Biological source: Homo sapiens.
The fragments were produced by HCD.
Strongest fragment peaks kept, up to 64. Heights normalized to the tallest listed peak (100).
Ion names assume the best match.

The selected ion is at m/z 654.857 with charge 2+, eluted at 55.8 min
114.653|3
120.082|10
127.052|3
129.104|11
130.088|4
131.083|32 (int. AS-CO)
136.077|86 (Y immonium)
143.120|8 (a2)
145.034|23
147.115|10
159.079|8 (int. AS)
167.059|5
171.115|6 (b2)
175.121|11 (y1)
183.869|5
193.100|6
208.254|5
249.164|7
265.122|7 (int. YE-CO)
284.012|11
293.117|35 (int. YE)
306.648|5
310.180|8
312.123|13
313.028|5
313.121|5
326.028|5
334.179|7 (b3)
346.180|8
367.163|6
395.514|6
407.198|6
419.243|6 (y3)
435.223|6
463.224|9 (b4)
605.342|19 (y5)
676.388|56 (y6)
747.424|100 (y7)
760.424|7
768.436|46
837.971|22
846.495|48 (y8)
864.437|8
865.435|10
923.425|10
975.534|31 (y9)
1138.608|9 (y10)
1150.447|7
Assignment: GLYEVAASVIMR
Estimated confidence: 0.99
Modified residues: none; Matched intensity: 63%; Bond coverage: 8 of 11; Protein: Butyrophilin subfamily 3 member A2 (BTN3A2, P78410); Residues: 200-211; Taxon: Homo sapiens